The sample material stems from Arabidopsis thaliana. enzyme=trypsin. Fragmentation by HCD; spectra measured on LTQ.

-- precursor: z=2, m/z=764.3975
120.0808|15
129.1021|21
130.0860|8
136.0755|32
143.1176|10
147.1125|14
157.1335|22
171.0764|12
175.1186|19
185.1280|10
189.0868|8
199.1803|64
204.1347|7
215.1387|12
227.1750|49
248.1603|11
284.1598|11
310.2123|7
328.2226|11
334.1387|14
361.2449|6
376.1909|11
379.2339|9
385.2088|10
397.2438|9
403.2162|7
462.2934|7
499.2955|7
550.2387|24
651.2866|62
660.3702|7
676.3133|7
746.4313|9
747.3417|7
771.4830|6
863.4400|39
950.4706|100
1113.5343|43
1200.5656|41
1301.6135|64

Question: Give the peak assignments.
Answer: 175.1186 is y1; 376.1909 is y3; 550.2387 is y4; 651.2866 is y5; 863.4400 is y7; 950.4706 is y8; 1113.5343 is y9; 1200.5656 is y10; 1301.6135 is y11; 227.1750 is b2; 328.2226 is b3; 747.3417 is y6-NH3; 310.2123 is b3-H2O; 397.2438 is b4-H2O; 199.1803 is a2; 171.0764 is int TS-H2O; 189.0868 is int TS; 215.1387 is int LT; 136.0755 is Y immonium

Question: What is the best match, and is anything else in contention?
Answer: LLTSYSVLTC[+71.0371]SNR (prob. 0.90)

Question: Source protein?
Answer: Flavone 3'-O-methyltransferase 1 (OMT1, Q9FK25), residues 81 to 93; the same sequence is also encoded elsewhere (other genes: 1).

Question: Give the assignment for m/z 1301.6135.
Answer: For m/z 1301.6135, the assignment is y11: the last 11 residues (TSYSVLTCSNR), charge 1+.

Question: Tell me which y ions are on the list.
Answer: y1, y3, y4, y5, y7, y8, y9, y10 and y11.

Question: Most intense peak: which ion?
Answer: What appears at m/z 950.4706 is y8, namely the last 8 residues (SVLTCSNR), charge 1+.